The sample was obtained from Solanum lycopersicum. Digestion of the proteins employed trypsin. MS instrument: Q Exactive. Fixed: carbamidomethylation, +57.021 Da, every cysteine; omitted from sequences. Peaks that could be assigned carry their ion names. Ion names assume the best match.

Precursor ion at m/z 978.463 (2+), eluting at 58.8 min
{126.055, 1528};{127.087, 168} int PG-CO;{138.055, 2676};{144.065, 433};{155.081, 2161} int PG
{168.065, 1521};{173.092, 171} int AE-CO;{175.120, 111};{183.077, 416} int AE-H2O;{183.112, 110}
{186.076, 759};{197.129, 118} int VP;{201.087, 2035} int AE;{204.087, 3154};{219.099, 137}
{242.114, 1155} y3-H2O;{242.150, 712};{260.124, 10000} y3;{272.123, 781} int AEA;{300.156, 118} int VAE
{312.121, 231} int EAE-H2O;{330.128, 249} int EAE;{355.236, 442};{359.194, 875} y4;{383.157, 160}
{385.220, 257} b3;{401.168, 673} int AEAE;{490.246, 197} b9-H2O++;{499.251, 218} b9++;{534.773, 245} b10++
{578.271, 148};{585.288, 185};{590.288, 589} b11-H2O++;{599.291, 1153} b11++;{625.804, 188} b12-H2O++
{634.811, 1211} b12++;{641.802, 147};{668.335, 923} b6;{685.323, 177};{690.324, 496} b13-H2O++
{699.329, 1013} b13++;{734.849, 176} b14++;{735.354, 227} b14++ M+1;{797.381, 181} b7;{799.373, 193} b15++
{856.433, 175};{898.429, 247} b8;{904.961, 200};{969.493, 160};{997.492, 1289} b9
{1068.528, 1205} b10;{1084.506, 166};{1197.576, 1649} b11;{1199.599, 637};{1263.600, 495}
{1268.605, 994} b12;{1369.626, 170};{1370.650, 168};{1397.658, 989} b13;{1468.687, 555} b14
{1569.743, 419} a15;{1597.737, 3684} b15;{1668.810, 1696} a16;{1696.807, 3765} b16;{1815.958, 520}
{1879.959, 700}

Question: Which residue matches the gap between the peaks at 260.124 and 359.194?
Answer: Between the peaks lies a gap of 99.070, matching valine (V), for which the residue mass is 99.068.

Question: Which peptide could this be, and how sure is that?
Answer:
#1 LDRPADETVAEAEAEVPGS | very strong, 99%

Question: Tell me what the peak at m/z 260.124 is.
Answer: m/z 260.124: y3, the last 3 residues (PGS), charge 1+.

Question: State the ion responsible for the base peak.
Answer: The peak at m/z 260.124 is the ion y3, which here means the last 3 residues (PGS), charge 1+.